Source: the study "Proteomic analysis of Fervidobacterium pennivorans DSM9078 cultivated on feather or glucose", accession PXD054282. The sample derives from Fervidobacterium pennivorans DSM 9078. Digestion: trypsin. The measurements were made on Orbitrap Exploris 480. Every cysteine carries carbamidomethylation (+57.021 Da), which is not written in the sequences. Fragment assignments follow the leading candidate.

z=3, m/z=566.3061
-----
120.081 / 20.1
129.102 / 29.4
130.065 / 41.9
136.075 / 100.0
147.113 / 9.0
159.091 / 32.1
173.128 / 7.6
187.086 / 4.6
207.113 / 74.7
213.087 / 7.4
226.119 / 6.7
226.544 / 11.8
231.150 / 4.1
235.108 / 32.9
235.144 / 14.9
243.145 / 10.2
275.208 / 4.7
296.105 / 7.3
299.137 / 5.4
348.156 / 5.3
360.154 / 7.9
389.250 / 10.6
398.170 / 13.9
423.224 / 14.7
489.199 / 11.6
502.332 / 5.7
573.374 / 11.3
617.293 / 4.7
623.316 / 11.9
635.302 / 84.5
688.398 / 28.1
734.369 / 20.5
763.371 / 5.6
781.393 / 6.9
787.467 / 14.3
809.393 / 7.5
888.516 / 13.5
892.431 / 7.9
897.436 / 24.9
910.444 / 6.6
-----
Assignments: imm F = 120.081, y1-H2O = 129.102, y1 = 147.113, imm W = 159.091, y2 = 275.208, int(FAE) = 348.156, y3 = 389.250, y4 = 502.332, y5 = 573.374, b5 = 623.316, y6 = 688.398, y7 = 787.467, b6 = 809.393, y8 = 888.516, b7-H2O = 892.431, b7 = 910.444
Peptide: KFAEFWTVDAINKK, 99%
Modified residues: none
Molecular formula: C81H121N19O21
Mass error: -1.2 ppm
Matched intensity: 29%
Organism: Fervidobacterium pennivorans
Neutral mass: 1695.896 Da